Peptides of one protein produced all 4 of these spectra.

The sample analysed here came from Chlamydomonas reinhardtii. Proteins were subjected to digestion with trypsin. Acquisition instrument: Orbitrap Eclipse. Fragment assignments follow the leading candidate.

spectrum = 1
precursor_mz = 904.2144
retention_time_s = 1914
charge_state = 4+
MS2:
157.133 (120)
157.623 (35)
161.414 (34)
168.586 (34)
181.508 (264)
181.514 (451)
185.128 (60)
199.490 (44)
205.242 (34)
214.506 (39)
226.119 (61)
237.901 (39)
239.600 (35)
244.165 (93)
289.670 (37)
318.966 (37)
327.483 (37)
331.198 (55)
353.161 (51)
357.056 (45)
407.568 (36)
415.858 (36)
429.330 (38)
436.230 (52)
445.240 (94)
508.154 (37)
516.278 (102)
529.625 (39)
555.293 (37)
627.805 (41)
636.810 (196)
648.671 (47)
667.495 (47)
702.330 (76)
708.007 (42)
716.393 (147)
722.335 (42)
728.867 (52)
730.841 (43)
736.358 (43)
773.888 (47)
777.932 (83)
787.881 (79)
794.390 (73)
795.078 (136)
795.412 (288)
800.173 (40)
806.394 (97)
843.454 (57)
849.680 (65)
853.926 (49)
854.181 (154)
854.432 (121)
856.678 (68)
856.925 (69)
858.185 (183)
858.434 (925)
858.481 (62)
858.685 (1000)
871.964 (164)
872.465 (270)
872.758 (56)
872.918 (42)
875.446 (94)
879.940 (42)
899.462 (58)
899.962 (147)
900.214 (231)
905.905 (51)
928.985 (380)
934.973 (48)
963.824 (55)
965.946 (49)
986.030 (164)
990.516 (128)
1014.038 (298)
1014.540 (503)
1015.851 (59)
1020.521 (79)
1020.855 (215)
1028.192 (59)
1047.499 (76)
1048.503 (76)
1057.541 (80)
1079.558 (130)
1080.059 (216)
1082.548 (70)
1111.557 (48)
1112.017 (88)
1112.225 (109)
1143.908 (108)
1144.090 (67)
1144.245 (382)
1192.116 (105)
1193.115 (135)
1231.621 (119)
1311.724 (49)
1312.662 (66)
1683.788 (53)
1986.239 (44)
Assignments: 1014.54 y_22^2 iso1, 1144.25 y_36^3 iso1, 928.99 y_20^2, 1014.04 y_22^2, 795.41 y_25^3 iso1, 872.47 y_19^2 iso1, 900.21 parent-NH3^4 iso1, 1080.06 y_23^2 iso1, 1020.86 y_33^3 iso1, 858.19 y_36^4, 871.96 y_19^2, 716.39 y_8, 899.96 parent-NH3^4, 795.08 y_25^3, 1079.56 y_23^2, 990.52 b_10, 157.13 a_2, 1231.62 b_13, 1143.91 y_36^3, 1192.12 y_25^2, 516.28 y_6, 875.45 y_28^3, 445.24 y_5, 244.17 y_2, 777.93 y_17^2, 1020.52 y_33^3, 794.39 b_16^2, 1082.55 y_34^3, 1312.66 y_28^2, 226.12 int. APG, 185.13 b_2, 843.45 y_18^2, 331.20 y_3, 963.82 y_31^3, 728.87 b_15^2, 1311.72 y_15, 1111.56 y_35^3, 555.29 b_5
Top candidate: LAPSWGLGHAPGSPQMGLNGMSRPGTAGLVSLAGGSPK
Posterior probability: 0.99

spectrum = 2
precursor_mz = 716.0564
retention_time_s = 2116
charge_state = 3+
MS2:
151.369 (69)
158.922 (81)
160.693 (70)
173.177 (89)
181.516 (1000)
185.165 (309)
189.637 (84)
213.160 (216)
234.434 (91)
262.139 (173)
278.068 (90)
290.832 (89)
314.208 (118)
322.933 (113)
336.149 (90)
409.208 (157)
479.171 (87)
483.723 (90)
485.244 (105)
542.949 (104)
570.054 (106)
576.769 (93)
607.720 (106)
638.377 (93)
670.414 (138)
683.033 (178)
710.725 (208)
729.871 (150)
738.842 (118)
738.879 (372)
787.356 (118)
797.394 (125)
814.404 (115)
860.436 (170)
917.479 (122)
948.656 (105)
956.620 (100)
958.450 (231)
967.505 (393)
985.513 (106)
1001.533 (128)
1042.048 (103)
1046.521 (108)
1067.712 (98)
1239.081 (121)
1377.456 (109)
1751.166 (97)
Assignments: 967.51 y_17^2, 738.88 y_13^2, 185.17 a_2, 958.45 y_8, 213.16 b_2, 683.03 y_18^3, 262.14 y_2, 860.44 y_15^2, 409.21 y_3, 729.87 y_13-H2O^2, 670.41 b_6, 314.21 b_3, 576.77 y_10^2, 638.38 b_12^2
Top candidate: VLTLKDPVKGHSSEFVFDK
Posterior probability: 0.99

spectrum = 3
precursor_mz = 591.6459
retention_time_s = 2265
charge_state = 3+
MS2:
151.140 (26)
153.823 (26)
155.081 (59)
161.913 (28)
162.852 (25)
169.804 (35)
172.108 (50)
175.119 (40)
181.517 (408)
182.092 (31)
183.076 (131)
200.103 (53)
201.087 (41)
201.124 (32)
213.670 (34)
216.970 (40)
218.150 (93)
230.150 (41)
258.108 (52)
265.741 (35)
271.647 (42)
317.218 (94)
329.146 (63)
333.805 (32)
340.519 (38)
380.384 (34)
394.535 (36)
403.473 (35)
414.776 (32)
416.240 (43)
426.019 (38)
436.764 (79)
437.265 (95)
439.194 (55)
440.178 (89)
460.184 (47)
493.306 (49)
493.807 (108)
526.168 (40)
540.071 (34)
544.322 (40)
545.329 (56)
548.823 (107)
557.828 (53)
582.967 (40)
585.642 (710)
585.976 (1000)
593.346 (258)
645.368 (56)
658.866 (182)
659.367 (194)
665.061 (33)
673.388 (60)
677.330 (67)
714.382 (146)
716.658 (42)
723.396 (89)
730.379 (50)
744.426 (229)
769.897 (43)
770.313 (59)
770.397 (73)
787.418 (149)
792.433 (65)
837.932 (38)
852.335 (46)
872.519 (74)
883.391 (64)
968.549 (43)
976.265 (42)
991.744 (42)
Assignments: 585.98 parent-NH3^3, 585.64 parent-H2O^3, 593.35 y_11^2, 744.43 y_7, 659.37 y_12^2 iso1, 658.87 y_12^2, 787.42 y_14^2, 714.38 y_13-NH3^2, 183.08 b_2-NH3, 548.82 y_10-H2O^2, 317.22 y_3, 218.15 y_2, 440.18 b_4-NH3, 436.76 y_8^2, 872.52 y_8, 883.39 b_8-H2O, 329.15 b_3, 673.39 y_6, 770.31 b_7-H2O, 545.33 y_5, 439.19 b_4-H2O, 557.83 y_10^2, 200.10 b_2, 258.11 int. EQ, 172.11 a_2, 493.31 y_9^2, 460.18 int. AEQM, 201.09 int. AE, 201.12 y_2-NH3, 182.09 b_2-H2O
Top candidate: QAEQMAELKAQLDVAK
Posterior probability: 0.99

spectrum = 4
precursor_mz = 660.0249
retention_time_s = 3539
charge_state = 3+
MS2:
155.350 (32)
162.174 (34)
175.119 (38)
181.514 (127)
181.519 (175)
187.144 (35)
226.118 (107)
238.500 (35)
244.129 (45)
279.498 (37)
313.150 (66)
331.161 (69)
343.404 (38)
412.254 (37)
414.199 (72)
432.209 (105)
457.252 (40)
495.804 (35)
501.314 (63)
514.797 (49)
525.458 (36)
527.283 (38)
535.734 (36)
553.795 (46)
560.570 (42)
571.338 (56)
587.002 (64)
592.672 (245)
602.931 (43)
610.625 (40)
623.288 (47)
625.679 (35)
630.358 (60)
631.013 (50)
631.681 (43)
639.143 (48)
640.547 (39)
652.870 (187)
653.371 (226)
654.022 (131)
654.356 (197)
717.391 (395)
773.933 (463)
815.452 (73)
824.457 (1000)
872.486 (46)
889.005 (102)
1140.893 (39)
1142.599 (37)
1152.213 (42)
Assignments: 824.46 y_14^2, 773.93 y_13^2, 717.39 y_12^2, 592.67 y_15^3, 653.37 y_11^2 iso1, 654.36 parent-H2O^3 iso1, 652.87 y_11^2, 654.02 parent-H2O^3, 432.21 b_4, 815.45 y_14-H2O^2, 414.20 b_4-H2O, 331.16 b_3, 313.15 b_3-H2O, 501.31 y_5, 630.36 y_6, 571.34 y_10^2, 631.01 y_16^3, 514.80 y_9^2, 872.49 y_8, 553.80 b_9^2, 244.13 int. DK, 175.12 y_1, 527.28 b_5-H2O
Top candidate: SDKTIEYIRELEVAVGR
Posterior probability: 0.99

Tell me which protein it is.
Kinesin motor domain-containing protein (CHLRE_12g546100v5, A0A2K3D6I6).

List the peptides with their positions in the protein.
VLTLKDPVKGHSSEFVFDK (33-51), QAEQMAELKAQLDVAK (745-760), SDKTIEYIRELEVAVGR (925-941), LAPSWGLGHAPGSPQMGLNGMSRPGTAGLVSLAGGSPK (989-1026).

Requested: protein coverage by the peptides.
90 of 1054 residues (9%).